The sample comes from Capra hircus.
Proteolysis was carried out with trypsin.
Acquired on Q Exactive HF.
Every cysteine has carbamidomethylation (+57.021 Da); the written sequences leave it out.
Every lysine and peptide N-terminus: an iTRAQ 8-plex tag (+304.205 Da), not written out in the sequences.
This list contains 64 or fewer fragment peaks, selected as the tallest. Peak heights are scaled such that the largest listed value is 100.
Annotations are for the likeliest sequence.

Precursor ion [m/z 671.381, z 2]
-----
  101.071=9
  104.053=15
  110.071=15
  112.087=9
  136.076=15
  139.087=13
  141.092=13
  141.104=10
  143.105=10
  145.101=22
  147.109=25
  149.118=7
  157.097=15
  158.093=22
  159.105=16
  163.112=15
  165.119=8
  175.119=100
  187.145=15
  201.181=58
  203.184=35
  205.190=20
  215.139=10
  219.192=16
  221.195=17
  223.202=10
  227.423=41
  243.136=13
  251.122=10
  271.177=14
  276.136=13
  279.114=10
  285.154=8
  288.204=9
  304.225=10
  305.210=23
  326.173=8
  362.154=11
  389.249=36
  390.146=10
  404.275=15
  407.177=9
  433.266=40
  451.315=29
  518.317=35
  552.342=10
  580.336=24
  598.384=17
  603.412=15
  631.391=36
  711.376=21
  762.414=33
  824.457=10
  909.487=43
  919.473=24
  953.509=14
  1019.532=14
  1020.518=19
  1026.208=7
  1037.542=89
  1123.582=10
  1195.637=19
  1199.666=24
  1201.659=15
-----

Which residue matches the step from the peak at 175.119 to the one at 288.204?
The two peaks differ by 113.085; this matches leucine or isoleucine (L/I), residue mass 113.084.

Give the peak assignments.
y1+ +R = 175.119, y2+ +L = 288.204, y3+ +T = 389.249, y6+ +MLE = 762.414, y7+ +F = 909.487, b1+ +Q = 433.266, b2+ +F = 580.336, b3+ +M = 711.376, b4+ +L = 824.457, b5+ +E = 953.509, y1-NH3+ = 158.093, y2-NH3+ = 271.177, b6-NH3+ = 1037.542, a2+ = 552.342, imm(Q) = 101.071, imm(M) = 104.053, imm(R-NH3) = 112.087, whole tag = 305.210

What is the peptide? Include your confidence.
QFMLETLR
Reliability: confident, 99%

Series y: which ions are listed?
y1, y2, y3, y6 and y7.

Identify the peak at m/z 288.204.
m/z 288.204: y2+, the last 2 residues (LR), charge 1+.